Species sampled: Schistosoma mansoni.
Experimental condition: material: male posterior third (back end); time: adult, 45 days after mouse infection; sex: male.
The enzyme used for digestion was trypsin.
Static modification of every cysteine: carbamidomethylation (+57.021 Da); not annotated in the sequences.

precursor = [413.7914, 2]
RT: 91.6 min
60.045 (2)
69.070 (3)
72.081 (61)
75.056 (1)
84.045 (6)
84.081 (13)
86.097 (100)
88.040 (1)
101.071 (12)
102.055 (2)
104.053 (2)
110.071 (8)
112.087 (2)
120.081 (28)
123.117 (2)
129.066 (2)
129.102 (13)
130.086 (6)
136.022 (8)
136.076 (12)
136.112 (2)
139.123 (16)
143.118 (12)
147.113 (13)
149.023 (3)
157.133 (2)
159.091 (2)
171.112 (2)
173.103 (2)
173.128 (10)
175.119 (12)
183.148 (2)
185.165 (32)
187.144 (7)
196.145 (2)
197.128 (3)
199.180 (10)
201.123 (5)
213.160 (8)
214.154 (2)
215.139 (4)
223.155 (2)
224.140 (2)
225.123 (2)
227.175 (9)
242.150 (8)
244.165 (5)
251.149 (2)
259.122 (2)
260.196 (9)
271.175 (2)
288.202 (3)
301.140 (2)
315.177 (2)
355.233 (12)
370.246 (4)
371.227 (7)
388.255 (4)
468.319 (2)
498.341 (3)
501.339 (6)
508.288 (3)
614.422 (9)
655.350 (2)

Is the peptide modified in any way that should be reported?
Modifications to report: none.

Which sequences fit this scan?
1. VLLLQLK (0.99)

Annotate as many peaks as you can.
86.097 immonium L/I, 72.081 immonium V, 185.165 a2, 147.113 y1, 129.102 y1-H2O, 84.081 immonium K-NH3, 355.233 internal LLQ, 101.071 immonium Q, 199.180 internal LL-CO, 260.196 y2, 614.422 y5, 227.175 internal LL, 242.150 internal LQ, 213.160 b2, 371.227 y3-NH3, 501.339 y4, 84.045 immonium Q-NH3, 130.086 y1-NH3, 388.255 y3, 370.246 y3-H2O, 468.319 internal LLLQ, 214.154 internal LQ-CO

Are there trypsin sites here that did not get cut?
No missed cleavages.

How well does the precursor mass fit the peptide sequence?
Calculated m/z 413.7917 implies an error of -0.6 ppm.